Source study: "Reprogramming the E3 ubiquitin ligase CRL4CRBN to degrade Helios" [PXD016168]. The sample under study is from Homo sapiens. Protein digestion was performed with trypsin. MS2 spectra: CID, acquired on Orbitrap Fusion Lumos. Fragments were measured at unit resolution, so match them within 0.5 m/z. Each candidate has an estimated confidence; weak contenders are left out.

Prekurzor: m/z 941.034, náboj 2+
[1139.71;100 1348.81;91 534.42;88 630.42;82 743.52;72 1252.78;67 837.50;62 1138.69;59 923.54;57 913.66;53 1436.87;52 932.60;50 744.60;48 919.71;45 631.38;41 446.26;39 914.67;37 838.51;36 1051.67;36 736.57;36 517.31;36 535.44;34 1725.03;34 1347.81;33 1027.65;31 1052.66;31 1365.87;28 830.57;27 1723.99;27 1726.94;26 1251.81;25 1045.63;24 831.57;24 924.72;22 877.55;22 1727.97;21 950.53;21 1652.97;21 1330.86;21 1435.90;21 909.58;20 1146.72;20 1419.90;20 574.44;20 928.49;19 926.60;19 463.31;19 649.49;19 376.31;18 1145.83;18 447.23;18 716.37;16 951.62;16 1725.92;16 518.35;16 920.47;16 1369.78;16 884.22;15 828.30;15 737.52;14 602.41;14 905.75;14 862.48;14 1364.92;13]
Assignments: 376.31 is y1, 463.31 is y2, 534.42 is y3, 649.49 is y4, 736.57 is y5, 837.50 is y6, 950.53 is y7, 1051.67 is y8, 1138.69 is y9, 1251.81 is y10, 1364.92 is y11, 1435.90 is y12, 446.26 is b2, 517.31 is b3, 630.42 is b4, 743.52 is b5, 830.57 is b6, 1145.83 is b9, 1347.81 is b11, 602.41 is a4, 518.35 is b3 iso1, 535.44 is y3 iso1, 631.38 is b4 iso1, 737.52 is y5 iso1, 838.51 is y6 iso1, 951.62 is y7 iso1, 1052.66 is y8 iso1
Proposed sequence: (+229.16)-SEALLSTLTSDASK(+229.16) - 99%
Mods: a TMT 6/10/11-plex tag on the N-terminus and a TMT 6/10/11-plex tag on K14; Chemical formula: C75[13C]8H143N17[15N]2O29; Explained intensity: 44%; Cleavages seen: 12 of 13; Taxon: Homo sapiens